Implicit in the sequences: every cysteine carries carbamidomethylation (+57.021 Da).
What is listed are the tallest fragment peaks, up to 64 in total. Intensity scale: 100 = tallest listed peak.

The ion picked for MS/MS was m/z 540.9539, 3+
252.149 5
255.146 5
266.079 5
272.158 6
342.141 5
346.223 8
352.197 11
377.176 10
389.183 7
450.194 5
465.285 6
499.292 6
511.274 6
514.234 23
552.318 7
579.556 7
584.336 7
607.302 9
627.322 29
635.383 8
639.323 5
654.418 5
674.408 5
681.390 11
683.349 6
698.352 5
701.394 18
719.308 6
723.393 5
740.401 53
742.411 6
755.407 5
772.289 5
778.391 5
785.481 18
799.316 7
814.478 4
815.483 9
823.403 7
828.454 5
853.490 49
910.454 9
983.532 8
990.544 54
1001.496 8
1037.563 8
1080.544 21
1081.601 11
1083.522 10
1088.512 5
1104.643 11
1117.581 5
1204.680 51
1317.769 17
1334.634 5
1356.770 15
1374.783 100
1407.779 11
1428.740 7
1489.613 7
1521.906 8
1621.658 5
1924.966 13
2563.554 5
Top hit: DMGITLHLLLHSDR (prob. 0.99)
Mods: none
Calculated mass: 1619.8454 Da
Error: -3.4 ppm
Species: Mus musculus
Matched peaks:
m/z 377.176: y3+ +SDR
m/z 514.234: y4+ +H
m/z 627.322: y5+ +L
m/z 740.401: y6+ +L
m/z 853.490: y7+ +L
m/z 990.544: y8+ +H
m/z 552.318: y9++ +L
m/z 1204.680: y10+ +T
m/z 1317.769: y11+ +I
m/z 1374.783: y12+ +G
m/z 1356.770: y12-H2O+
m/z 1428.740: b13-H2O+
m/z 272.158: internal GIT
m/z 352.197: internal TLH

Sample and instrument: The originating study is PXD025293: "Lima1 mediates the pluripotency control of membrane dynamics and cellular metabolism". The sample was taken from Mus musculus. Experimental condition: treatment: proximity-dependent biotinylation of Lima1 interactors; extract: anti-biotin antibody enrichment of biotinylated peptides. Proteolysis was carried out with trypsin. The mass spectrometer used for acquisition was timsTOF Pro. Peaks come from MaxQuant's processed lists, in which most multiply charged fragments are given as 1+.